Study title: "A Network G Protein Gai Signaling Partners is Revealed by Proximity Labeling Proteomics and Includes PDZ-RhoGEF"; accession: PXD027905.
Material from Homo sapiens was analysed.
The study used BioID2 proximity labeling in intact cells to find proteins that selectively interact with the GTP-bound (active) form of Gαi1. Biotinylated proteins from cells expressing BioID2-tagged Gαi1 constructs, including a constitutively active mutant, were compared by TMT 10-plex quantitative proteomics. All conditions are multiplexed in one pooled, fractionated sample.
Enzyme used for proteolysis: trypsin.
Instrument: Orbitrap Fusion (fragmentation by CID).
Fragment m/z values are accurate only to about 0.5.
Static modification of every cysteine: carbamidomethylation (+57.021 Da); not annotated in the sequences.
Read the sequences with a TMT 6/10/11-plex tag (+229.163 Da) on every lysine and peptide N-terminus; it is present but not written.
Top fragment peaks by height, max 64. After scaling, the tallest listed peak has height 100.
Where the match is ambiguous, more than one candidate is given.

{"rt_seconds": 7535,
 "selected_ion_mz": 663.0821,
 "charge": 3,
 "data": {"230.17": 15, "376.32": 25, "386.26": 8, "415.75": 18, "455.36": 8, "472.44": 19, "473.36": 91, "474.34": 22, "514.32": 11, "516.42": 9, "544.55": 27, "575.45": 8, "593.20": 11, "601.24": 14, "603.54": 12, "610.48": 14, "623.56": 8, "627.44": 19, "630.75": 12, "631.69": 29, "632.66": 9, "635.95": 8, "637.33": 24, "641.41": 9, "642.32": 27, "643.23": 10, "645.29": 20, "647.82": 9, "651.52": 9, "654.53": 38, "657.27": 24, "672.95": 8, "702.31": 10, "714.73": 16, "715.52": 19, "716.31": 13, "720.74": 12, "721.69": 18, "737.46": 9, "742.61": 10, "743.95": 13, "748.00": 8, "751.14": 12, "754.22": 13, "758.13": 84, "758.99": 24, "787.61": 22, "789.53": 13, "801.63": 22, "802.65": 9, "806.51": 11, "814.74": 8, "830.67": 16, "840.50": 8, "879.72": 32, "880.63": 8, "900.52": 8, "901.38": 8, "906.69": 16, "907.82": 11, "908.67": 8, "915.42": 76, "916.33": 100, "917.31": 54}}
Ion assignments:
376.32  y1
473.36  y2
830.67  y3
544.55  y6(2+)
737.46  y9(2+)
801.63  y10(2+)
386.26  b2
514.32  b3
601.24  b4
900.52  b6
758.13  b10(2+)
806.51  b11(2+)
455.36  y2-H2O
657.27  prec-H2O(3+)
474.34  y2 isotope
Call: GVQSLWGSLKPK - very strong
Elemental formula: C84[13C]12H158N19[15N]3O22
Mass error: +0.5 ppm
Explained intensity: 30%
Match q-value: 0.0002
Protein match: Amyloid beta precursor protein binding family B member 1 (APBB1, O00213)
Position in protein: 692-703
Measured neutral mass: 1986.224 Da